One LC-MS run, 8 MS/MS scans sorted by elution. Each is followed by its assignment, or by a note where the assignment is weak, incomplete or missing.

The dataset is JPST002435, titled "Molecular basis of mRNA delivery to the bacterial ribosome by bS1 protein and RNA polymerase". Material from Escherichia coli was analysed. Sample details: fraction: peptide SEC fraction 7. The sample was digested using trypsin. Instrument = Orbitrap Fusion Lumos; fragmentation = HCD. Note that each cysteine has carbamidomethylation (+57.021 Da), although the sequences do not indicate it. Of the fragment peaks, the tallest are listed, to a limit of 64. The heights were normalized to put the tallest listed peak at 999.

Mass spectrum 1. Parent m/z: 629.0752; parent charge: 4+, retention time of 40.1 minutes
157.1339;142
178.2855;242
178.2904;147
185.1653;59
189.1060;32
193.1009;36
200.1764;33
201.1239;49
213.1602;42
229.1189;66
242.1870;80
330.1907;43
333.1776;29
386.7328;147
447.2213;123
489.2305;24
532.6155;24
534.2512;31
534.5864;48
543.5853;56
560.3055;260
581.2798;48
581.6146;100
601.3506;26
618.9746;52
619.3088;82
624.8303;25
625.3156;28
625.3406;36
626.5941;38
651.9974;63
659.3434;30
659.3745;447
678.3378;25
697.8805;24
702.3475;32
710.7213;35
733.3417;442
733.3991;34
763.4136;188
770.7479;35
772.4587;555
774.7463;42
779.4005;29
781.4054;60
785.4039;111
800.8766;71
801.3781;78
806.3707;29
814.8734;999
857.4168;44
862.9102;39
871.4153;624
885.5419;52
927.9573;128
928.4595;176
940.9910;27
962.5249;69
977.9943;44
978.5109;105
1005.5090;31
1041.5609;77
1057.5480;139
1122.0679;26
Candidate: HKAE(me)YTPHVDTGDYIIVLNADK
Estimated probability: 25%
Peaks accounted for:
157.1339;142 (?)
178.2855;242 (?)
178.2904;147 (?)
185.1653;59 (internal IV-CO)
189.1060;32 (?)
193.1009;36 (?)
200.1764;33 (?)
201.1239;49 (?)
213.1602;42 (internal IV)
229.1189;66 (?)
242.1870;80 (?)
330.1907;43 (y6++)
333.1776;29 (y3)
386.7328;147 (y7++)
447.2213;123 (y4)
489.2305;24 (b13+++)
532.6155;24 (?)
534.2512;31 (?)
534.5864;48 (?)
543.5853;56 (b14+++)
560.3055;260 (y5)
581.2798;48 (b15+++)
581.6146;100 (b15+++ M+1)
601.3506;26 (?)
618.9746;52 (b16+++)
619.3088;82 (b16+++ M+1)
624.8303;25 (?)
625.3156;28 (b5-H2O)
625.3406;36 (?)
626.5941;38 (?)
651.9974;63 (b17+++)
659.3434;30 (?)
659.3745;447 (y6)
678.3378;25 (?)
697.8805;24 (?)
702.3475;32 (?)
710.7213;35 (?)
733.3417;442 (b13++)
733.3991;34 (?)
763.4136;188 (?)
770.7479;35 (?)
772.4587;555 (y7)
774.7463;42 (?)
779.4005;29 (?)
781.4054;60 (?)
785.4039;111 (?)
800.8766;71 (?)
801.3781;78 (?)
806.3707;29 (?)
814.8734;999 (b14++)
857.4168;44 (?)
862.9102;39 (b15-NH3++)
871.4153;624 (b15++)
885.5419;52 (y8)
927.9573;128 (b16++)
928.4595;176 (b16++ M+1)
940.9910;27 (?)
962.5249;69 (?)
977.9943;44 (?)
978.5109;105 (?)
1005.5090;31 (?)
1041.5609;77 (?)
1057.5480;139 (?)
1122.0679;26 (?)

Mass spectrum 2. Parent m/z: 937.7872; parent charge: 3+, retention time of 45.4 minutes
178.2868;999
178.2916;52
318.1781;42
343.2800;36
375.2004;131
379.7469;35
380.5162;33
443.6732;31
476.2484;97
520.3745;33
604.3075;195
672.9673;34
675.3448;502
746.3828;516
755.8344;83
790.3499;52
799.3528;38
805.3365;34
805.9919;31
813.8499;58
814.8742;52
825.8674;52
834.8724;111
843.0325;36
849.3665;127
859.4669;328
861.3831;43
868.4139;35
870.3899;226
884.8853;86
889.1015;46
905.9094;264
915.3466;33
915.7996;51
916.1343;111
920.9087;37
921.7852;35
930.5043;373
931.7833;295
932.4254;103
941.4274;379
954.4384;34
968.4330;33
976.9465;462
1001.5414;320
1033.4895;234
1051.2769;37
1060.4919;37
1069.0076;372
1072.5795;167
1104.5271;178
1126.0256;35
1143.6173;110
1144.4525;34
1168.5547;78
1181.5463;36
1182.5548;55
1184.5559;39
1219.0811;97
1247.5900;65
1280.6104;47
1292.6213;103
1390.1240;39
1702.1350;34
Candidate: LAQMQQLSHQDDDSAAAAALAAQTGE(me)R
Estimated probability: 85%
Error: +5.1 ppm
Organism: Escherichia coli
Residues the ladder does not order: L1-M4, Q5-D11, E26-R27
Peaks accounted for:
178.2868;999 (?)
178.2916;52 (?)
318.1781;42 (y2)
343.2800;36 (?)
375.2004;131 (y3)
379.7469;35 (?)
380.5162;33 (?)
443.6732;31 (?)
476.2484;97 (y4)
520.3745;33 (?)
604.3075;195 (y5)
672.9673;34 (?)
675.3448;502 (y6)
746.3828;516 (y7)
755.8344;83 (b13++)
790.3499;52 (b14-H2O++)
799.3528;38 (b14++)
805.3365;34 (?)
805.9919;31 (?)
813.8499;58 (?)
814.8742;52 (?)
825.8674;52 (b15-H2O++)
834.8724;111 (b15++)
843.0325;36 (?)
849.3665;127 (?)
859.4669;328 (y8)
861.3831;43 (b16-H2O++)
868.4139;35 (?)
870.3899;226 (b16++)
884.8853;86 (?)
889.1015;46 (?)
905.9094;264 (b17++)
915.3466;33 (?)
915.7996;51 (?)
916.1343;111 (?)
920.9087;37 (?)
921.7852;35 (?)
930.5043;373 (y9)
931.7833;295 (precursor-H2O+++)
932.4254;103 (b18-H2O++)
941.4274;379 (b18++)
954.4384;34 (?)
968.4330;33 (b19-NH3++)
976.9465;462 (b19++)
1001.5414;320 (y10)
1033.4895;234 (b20++)
1051.2769;37 (?)
1060.4919;37 (b21-NH3++)
1069.0076;372 (b21++)
1072.5795;167 (y11)
1104.5271;178 (b22++)
1126.0256;35 (?)
1143.6173;110 (y12)
1144.4525;34 (?)
1168.5547;78 (b23++)
1181.5463;36 (?)
1182.5548;55 (?)
1184.5559;39 (y23++)
1219.0811;97 (b24++)
1247.5900;65 (b25++)
1280.6104;47 (b11)
1292.6213;103 (?)
1390.1240;39 (?)
1702.1350;34 (?)

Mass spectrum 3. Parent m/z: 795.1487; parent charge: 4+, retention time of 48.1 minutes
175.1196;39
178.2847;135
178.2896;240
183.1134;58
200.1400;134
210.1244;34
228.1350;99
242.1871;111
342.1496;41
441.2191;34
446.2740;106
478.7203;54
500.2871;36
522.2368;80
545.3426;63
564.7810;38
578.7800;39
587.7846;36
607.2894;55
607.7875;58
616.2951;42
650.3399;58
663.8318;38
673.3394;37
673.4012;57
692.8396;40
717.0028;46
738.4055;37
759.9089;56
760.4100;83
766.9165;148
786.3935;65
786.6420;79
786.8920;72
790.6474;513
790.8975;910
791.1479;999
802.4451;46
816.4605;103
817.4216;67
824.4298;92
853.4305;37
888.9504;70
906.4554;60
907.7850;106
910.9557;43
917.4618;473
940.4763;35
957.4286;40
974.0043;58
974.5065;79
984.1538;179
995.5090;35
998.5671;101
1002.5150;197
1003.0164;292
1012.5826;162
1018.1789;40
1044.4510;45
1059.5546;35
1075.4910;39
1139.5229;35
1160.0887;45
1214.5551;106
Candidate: QVMVYTHDSIGLGEDGPTHQPVE(me)QVASLR
Estimated probability: 80%
Peaks accounted for:
175.1196;39 (y1)
178.2847;135 (?)
178.2896;240 (?)
183.1134;58 (?)
200.1400;134 (a2)
210.1244;34 (b2-H2O)
228.1350;99 (b2)
242.1871;111 (?)
342.1496;41 (b3-NH3)
441.2191;34 (b4-NH3)
446.2740;106 (y4)
478.7203;54 (b8-H2O++)
500.2871;36 (?)
522.2368;80 (b9-H2O++)
545.3426;63 (y5)
564.7810;38 (?)
578.7800;39 (b10-H2O++)
587.7846;36 (b10++)
607.2894;55 (b11-H2O++)
607.7875;58 (b11-NH3++)
616.2951;42 (b11++)
650.3399;58 (?)
663.8318;38 (b12-H2O++)
673.3394;37 (?)
673.4012;57 (y6)
692.8396;40 (b13-NH3++)
717.0028;46 (?)
738.4055;37 (y13++)
759.9089;56 (?)
760.4100;83 (?)
766.9165;148 (y14++)
786.3935;65 (?)
786.6420;79 (?)
786.8920;72 (?)
790.6474;513 (precursor-H2O++++)
790.8975;910 (precursor-NH3++++)
791.1479;999 (precursor-NH3++++ M+1)
802.4451;46 (?)
816.4605;103 (y7)
817.4216;67 (?)
824.4298;92 (y15++)
853.4305;37 (?)
888.9504;70 (y16++)
906.4554;60 (?)
907.7850;106 (?)
910.9557;43 (?)
917.4618;473 (y17++)
940.4763;35 (y26+++)
957.4286;40 (?)
974.0043;58 (y18++)
974.5065;79 (y18++ M+1)
984.1538;179 (y27+++)
995.5090;35 (?)
998.5671;101 (?)
1002.5150;197 (y19++)
1003.0164;292 (y19++ M+1)
1012.5826;162 (y9)
1018.1789;40 (?)
1044.4510;45 (b9-NH3)
1059.5546;35 (?)
1075.4910;39 (?)
1139.5229;35 (?)
1160.0887;45 (y22++)
1214.5551;106 (b11-NH3)

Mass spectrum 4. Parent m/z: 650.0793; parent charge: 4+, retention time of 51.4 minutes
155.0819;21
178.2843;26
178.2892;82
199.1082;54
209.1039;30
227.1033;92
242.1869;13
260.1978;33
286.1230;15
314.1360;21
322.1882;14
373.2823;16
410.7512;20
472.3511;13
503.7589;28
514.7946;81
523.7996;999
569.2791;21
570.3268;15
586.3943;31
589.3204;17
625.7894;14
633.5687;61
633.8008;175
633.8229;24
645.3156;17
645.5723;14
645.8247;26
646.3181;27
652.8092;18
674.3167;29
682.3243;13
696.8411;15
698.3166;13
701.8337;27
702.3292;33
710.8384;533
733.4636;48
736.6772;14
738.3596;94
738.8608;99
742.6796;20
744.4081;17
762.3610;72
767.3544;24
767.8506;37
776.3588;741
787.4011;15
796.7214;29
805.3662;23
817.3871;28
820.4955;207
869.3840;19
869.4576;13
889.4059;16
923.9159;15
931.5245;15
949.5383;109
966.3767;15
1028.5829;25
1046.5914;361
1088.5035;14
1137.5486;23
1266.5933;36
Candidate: KNIVDGNHQMEPGMPESFNVLLK
Estimated probability: 99%
Error: +4.0 ppm
Organism: Escherichia coli
Residues the ladder does not order: K1-D5, G6-Q9, L22-K23
Peaks accounted for:
155.0819;21 (internal PG)
178.2843;26 (?)
178.2892;82 (?)
199.1082;54 (internal EP-CO)
209.1039;30 (?)
227.1033;92 (internal EP)
242.1869;13 (y2-H2O)
260.1978;33 (y2)
286.1230;15 (internal PGM)
314.1360;21 (internal PES)
322.1882;14 (?)
373.2823;16 (y3)
410.7512;20 (y7++)
472.3511;13 (y4)
503.7589;28 (b9++)
514.7946;81 (y9-H2O++)
523.7996;999 (y9++)
569.2791;21 (b10++)
570.3268;15 (b5)
586.3943;31 (y5)
589.3204;17 (y10++)
625.7894;14 (?)
633.5687;61 (?)
633.8008;175 (b11++)
633.8229;24 (?)
645.3156;17 (?)
645.5723;14 (precursor-H2O++++)
645.8247;26 (precursor-NH3++++)
646.3181;27 (?)
652.8092;18 (?)
674.3167;29 (internal PESFNV)
682.3243;13 (b12++)
696.8411;15 (?)
698.3166;13 (?)
701.8337;27 (b13-H2O++)
702.3292;33 (b13-NH3++)
710.8384;533 (b13++)
733.4636;48 (y6)
736.6772;14 (?)
738.3596;94 (?)
738.8608;99 (?)
742.6796;20 (?)
744.4081;17 (?)
762.3610;72 (?)
767.3544;24 (b14-H2O++)
767.8506;37 (b14-NH3++)
776.3588;741 (b14++)
787.4011;15 (y14-H2O++)
796.7214;29 (?)
805.3662;23 (?)
817.3871;28 (?)
820.4955;207 (y7)
869.3840;19 (?)
869.4576;13 (?)
889.4059;16 (b16++)
923.9159;15 (b17-H2O++)
931.5245;15 (y8-H2O)
949.5383;109 (y8)
966.3767;15 (?)
1028.5829;25 (y9-H2O)
1046.5914;361 (y9)
1088.5035;14 (?)
1137.5486;23 (b10)
1266.5933;36 (b11)

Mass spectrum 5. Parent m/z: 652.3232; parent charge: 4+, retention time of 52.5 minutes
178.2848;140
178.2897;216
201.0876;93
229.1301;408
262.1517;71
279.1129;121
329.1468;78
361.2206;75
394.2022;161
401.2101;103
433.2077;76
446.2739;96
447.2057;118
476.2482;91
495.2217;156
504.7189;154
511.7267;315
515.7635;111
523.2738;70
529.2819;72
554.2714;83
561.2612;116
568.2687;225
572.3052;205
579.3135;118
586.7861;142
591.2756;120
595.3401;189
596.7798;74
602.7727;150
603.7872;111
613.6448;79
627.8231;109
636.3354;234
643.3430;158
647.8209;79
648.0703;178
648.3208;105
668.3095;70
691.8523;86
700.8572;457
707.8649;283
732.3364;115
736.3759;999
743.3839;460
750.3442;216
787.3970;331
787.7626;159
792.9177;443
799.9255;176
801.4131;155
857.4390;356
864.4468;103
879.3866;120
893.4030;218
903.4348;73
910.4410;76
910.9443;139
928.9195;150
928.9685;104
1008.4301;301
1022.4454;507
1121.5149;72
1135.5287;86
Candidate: LDHEPSAE(me)EIAEQLDKPVDDVSR
Estimated probability: 75%
Other candidates: LDHEPSAEE(me)IAEQLDKPVDDVSR [5%]
Too few site-determining ions to place the modification firmly.
Organism: Escherichia coli
Peaks accounted for under the best match:
178.2848;140 (?)
178.2897;216 (?)
201.0876;93 (internal AE)
229.1301;408 (?)
262.1517;71 (y2)
279.1129;121 (?)
329.1468;78 (internal AEQ)
361.2206;75 (y3)
394.2022;161 (y7++)
401.2101;103 (?)
433.2077;76 (?)
446.2739;96 (?)
447.2057;118 (b8++)
476.2482;91 (y4)
495.2217;156 (b4)
504.7189;154 (?)
511.7267;315 (b9++)
515.7635;111 (y9++)
523.2738;70 (?)
529.2819;72 (?)
554.2714;83 (?)
561.2612;116 (?)
568.2687;225 (b10++)
572.3052;205 (y10++)
579.3135;118 (?)
586.7861;142 (?)
591.2756;120 (y5)
595.3401;189 (?)
596.7798;74 (?)
602.7727;150 (?)
603.7872;111 (b11++)
613.6448;79 (?)
627.8231;109 (y11-NH3++)
636.3354;234 (y11++)
643.3430;158 (?)
647.8209;79 (precursor-H2O++++)
648.0703;178 (precursor-NH3++++)
648.3208;105 (precursor-NH3++++ M+1)
668.3095;70 (b12++)
691.8523;86 (y12-H2O++)
700.8572;457 (y12++)
707.8649;283 (?)
732.3364;115 (b13++)
736.3759;999 (y13++)
743.3839;460 (?)
750.3442;216 (b7)
787.3970;331 (y7)
787.7626;159 (?)
792.9177;443 (y14++)
799.9255;176 (?)
801.4131;155 (?)
857.4390;356 (y15++)
864.4468;103 (?)
879.3866;120 (?)
893.4030;218 (b8)
903.4348;73 (?)
910.4410;76 (b16++)
910.9443;139 (b16++ M+1)
928.9195;150 (?)
928.9685;104 (y16++)
1008.4301;301 (?)
1022.4454;507 (b9)
1121.5149;72 (?)
1135.5287;86 (b10)

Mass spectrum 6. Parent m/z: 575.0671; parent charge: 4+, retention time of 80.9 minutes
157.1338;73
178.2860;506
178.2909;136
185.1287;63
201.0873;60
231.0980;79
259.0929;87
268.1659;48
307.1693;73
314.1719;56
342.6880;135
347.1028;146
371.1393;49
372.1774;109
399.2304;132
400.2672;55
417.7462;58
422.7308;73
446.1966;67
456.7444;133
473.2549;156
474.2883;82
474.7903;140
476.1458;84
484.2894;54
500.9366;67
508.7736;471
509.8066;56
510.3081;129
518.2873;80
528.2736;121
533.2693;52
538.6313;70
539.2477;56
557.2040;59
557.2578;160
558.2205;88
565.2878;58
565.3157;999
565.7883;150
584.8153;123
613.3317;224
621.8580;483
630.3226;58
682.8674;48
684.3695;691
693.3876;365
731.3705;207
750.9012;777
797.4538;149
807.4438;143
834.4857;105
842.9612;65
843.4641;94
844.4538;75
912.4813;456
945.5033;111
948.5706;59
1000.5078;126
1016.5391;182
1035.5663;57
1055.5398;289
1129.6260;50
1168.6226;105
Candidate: VRDIEALDE(me)LLATLTDDKPR
Estimated probability: 90%
Error: +5.2 ppm
Organism: Escherichia coli
Residues the ladder does not order: V1-I4, K18-R20
Peaks accounted for:
157.1338;73 (internal AL-CO)
178.2860;506 (?)
178.2909;136 (?)
185.1287;63 (internal AL)
201.0873;60 (internal EA)
231.0980;79 (internal DE(me)-CO)
259.0929;87 (internal DE(me))
268.1659;48 (?)
307.1693;73 (b5++)
314.1719;56 (internal IEA)
342.6880;135 (b6++)
347.1028;146 (?)
371.1393;49 (?)
372.1774;109 (internal LDE(me))
399.2304;132 (b7++)
400.2672;55 (y3)
417.7462;58 (?)
422.7308;73 (y7++)
446.1966;67 (?)
456.7444;133 (b8++)
473.2549;156 (y8++)
474.2883;82 (?)
474.7903;140 (?)
476.1458;84 (?)
484.2894;54 (b4)
500.9366;67 (y13+++)
508.7736;471 (y9++)
509.8066;56 (?)
510.3081;129 (?)
518.2873;80 (?)
528.2736;121 (b9++)
533.2693;52 (?)
538.6313;70 (y14+++)
539.2477;56 (?)
557.2040;59 (?)
557.2578;160 (?)
558.2205;88 (?)
565.2878;58 (?)
565.3157;999 (y10++)
565.7883;150 (?)
584.8153;123 (b10++)
613.3317;224 (b5)
621.8580;483 (y11++)
630.3226;58 (y5)
682.8674;48 (?)
684.3695;691 (b6)
693.3876;365 (y12++)
731.3705;207 (y6)
750.9012;777 (y13++)
797.4538;149 (b7)
807.4438;143 (y14++)
834.4857;105 (?)
842.9612;65 (y15++)
843.4641;94 (y15++ M+1)
844.4538;75 (y7)
912.4813;456 (b8)
945.5033;111 (y8)
948.5706;59 (?)
1000.5078;126 (?)
1016.5391;182 (y9)
1035.5663;57 (?)
1055.5398;289 (b9)
1129.6260;50 (y10)
1168.6226;105 (b10)

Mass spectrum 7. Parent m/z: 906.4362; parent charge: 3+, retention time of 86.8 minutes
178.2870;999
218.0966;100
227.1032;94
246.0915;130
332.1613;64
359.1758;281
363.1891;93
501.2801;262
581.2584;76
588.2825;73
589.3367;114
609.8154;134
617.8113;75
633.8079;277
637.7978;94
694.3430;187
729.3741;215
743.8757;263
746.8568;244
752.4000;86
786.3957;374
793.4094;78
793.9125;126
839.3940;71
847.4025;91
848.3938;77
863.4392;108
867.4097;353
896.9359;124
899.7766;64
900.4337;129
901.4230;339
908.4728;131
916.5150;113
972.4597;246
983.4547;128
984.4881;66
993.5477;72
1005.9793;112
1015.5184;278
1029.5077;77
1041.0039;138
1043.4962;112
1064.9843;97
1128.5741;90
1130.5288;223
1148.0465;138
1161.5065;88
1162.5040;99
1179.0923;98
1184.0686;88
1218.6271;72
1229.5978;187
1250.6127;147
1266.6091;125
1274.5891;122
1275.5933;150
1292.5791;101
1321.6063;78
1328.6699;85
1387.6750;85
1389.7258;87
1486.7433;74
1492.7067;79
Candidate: FLNTLYTMGPSPEPNM(ox)TILW(diox)SEK
Estimated probability: 40%
Peaks accounted for:
178.2870;999 (?)
218.0966;100 (?)
227.1032;94 (?)
246.0915;130 (?)
332.1613;64 (?)
359.1758;281 (?)
363.1891;93 (y3)
501.2801;262 (?)
581.2584;76 (y4)
588.2825;73 (?)
589.3367;114 (b5)
609.8154;134 (?)
617.8113;75 (?)
633.8079;277 (y10++)
637.7978;94 (?)
694.3430;187 (y5)
729.3741;215 (?)
743.8757;263 (?)
746.8568;244 (y12++)
752.4000;86 (b6)
786.3957;374 (?)
793.4094;78 (?)
793.9125;126 (?)
839.3940;71 (?)
847.4025;91 (?)
848.3938;77 (?)
863.4392;108 (?)
867.4097;353 (y15++)
896.9359;124 (?)
899.7766;64 (?)
900.4337;129 (precursor-H2O+++)
901.4230;339 (?)
908.4728;131 (y7)
916.5150;113 (?)
972.4597;246 (?)
983.4547;128 (y17++)
984.4881;66 (b8)
993.5477;72 (?)
1005.9793;112 (?)
1015.5184;278 (?)
1029.5077;77 (?)
1041.0039;138 (?)
1043.4962;112 (?)
1064.9843;97 (y18++)
1128.5741;90 (?)
1130.5288;223 (?)
1148.0465;138 (?)
1161.5065;88 (?)
1162.5040;99 (?)
1179.0923;98 (?)
1184.0686;88 (?)
1218.6271;72 (?)
1229.5978;187 (?)
1250.6127;147 (?)
1266.6091;125 (y10)
1274.5891;122 (?)
1275.5933;150 (?)
1292.5791;101 (?)
1321.6063;78 (?)
1328.6699;85 (?)
1387.6750;85 (?)
1389.7258;87 (?)
1486.7433;74 (?)
1492.7067;79 (y12)

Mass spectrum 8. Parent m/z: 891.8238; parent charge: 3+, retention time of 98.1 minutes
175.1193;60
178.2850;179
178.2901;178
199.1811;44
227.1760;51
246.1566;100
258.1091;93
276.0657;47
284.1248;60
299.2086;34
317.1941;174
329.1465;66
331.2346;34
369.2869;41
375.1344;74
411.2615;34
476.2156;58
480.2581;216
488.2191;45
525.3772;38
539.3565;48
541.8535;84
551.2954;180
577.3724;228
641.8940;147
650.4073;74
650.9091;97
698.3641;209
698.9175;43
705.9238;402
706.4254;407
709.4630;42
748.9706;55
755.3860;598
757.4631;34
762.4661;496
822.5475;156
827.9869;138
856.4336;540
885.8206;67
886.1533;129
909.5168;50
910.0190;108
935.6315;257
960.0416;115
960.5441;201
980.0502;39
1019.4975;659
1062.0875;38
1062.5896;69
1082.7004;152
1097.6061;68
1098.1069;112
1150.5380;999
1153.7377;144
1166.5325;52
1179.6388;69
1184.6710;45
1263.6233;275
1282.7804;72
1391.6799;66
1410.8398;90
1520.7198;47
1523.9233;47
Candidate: none found